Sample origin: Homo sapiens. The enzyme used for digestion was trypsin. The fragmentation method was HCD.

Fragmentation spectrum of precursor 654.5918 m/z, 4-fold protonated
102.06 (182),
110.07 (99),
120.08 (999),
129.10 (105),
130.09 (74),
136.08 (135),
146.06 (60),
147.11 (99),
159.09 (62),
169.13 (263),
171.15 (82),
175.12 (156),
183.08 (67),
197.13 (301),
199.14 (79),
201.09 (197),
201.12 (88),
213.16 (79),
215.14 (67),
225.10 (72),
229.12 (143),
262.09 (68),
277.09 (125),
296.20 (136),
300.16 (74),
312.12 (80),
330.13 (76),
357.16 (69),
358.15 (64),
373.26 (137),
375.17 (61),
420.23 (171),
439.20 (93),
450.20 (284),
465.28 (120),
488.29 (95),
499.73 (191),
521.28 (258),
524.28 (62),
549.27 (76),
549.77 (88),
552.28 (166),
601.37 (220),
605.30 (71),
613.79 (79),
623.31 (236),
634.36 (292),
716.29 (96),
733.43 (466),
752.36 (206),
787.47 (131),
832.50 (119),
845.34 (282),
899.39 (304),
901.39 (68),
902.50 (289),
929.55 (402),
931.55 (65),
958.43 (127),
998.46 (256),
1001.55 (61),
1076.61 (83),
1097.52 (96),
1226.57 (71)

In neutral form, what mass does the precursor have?
Mass (neutral) 2614.338 Da, computed as (m/z − 1.00728) × 4.

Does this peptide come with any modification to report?
Yes - oxidation on M8 and carbamidomethylation on C21.

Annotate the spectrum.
{"y1": 147.11, "y3": 420.23, "y4": 521.28, "y5": 634.36, "y6": 733.43, "y7": 832.50, "y8": 929.55, "y8++": 465.28, "y9": 1076.61, "b2": 225.10, "b4": 439.20, "b5": 552.28, "b6": 623.31, "b7": 752.36, "b8": 899.39, "b8++": 450.20, "b9": 998.46, "b9++": 499.73, "b10++": 549.27, "b11": 1226.57, "b11++": 613.79, "y1-H2O": 129.10, "y1-NH3": 130.09, "b6-H2O": 605.30, "a5": 524.28, "PV-CO internal": 169.13, "VV-CO internal": 171.15, "AE-H2O internal": 183.08, "PV internal": 197.13, "VV internal": 199.14, "AE internal": 201.09, "DL-CO internal": 201.12, "VL internal": 213.16, "LT internal": 215.14, "DL internal": 229.12, "TC[Carbamidomethyl] internal": 262.09, "EM[Oxidation] internal": 277.09, "PVV internal": 296.20, "DLA internal": 300.16, "EAE-H2O internal": 312.12, "EAE internal": 330.13, "LTC[Carbamidomethyl]-H2O internal": 357.16, "LTC[Carbamidomethyl] internal": 375.17, "E immonium": 102.06, "H immonium": 110.07, "F immonium": 120.08, "b10++ 13C": 549.77}

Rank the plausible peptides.
HSVDLAEM[Oxidation]VVEAEIFPVVLTC[Carbamidomethyl]LK
Assignment confidence: 0.99
Also possible: none found

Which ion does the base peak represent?
m/z 120.08 = F immonium; the immonium ion of phenylalanine.